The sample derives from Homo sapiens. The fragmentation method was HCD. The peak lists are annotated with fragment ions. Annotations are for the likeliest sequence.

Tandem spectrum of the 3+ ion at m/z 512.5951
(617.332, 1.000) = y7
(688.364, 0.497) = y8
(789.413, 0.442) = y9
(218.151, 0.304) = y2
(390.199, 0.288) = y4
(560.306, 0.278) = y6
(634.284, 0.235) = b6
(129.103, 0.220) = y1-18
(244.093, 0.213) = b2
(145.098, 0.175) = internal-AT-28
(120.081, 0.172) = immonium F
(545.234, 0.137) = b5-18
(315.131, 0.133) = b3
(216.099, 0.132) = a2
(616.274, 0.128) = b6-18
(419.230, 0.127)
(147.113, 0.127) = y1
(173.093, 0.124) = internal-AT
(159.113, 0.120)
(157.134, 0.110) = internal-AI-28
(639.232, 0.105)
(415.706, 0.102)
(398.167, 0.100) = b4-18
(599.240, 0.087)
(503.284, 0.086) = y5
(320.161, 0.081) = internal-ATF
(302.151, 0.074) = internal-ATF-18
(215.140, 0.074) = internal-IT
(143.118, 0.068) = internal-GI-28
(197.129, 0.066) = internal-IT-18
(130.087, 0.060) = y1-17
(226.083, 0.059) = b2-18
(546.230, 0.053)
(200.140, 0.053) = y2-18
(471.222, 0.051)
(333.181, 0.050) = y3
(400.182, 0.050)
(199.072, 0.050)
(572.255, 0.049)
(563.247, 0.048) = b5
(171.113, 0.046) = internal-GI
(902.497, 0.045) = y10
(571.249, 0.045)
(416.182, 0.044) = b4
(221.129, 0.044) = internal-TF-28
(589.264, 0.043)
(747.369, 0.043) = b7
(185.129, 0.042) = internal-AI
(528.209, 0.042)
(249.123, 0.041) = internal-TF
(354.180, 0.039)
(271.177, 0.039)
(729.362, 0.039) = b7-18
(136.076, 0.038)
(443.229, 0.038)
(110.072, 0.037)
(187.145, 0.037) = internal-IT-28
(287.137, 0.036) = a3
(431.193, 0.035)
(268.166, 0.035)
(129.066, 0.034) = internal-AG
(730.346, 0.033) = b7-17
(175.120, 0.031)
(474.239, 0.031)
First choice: NEATFAITAGGIGDAK
Est. probability: 99%
Competing matches: nothing close
Chemical formula: C66H106N18O24
Calculated mass: 1534.7627 Da
Matched intensity: 83%
Backbone bonds with an ion: 14 of 15
Protein match: Meiotic recombination protein DMC1/LIM15 homolog (DMC1, Q14565)
Residues: 324-339
Species: Homo sapiens
Precursor neutral mass: 1534.763 Da
Order taken from the database: N1-E2